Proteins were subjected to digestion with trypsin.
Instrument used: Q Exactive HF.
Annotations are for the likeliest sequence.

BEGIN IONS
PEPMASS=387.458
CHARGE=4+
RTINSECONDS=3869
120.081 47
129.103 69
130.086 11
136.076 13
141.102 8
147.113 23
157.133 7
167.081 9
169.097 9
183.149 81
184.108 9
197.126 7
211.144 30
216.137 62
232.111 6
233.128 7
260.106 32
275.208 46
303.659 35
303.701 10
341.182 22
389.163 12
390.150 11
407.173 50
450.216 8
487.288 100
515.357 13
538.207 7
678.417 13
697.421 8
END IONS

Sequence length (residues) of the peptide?
Number of residues: 13.

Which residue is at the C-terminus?
Lysine (K).

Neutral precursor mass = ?
(m/z − 1.00728) × 4 = 1545.803 Da.

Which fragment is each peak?
y4 at 487.288, int(PI-CO) at 183.149, y1-H2O at 129.103, b3 at 407.173, F immonium at 120.081, y2 at 275.208, b2 at 260.106, int(PI) at 211.144, y1 at 147.113, int(PDK) at 341.182, b3-H2O at 389.163, y1-NH3 at 130.086, b3-NH3 at 390.150, int(AP) at 169.097, int(AP-CO) at 141.102, y6 at 697.421, a2 at 232.111

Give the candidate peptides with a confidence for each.
QMFMQLAPIPDKK (confidence 99%)

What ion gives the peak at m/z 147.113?
m/z 147.113 represents y1, namely the last residue (K), charge 1+.

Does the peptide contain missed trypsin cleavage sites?
After K12; 1 in total.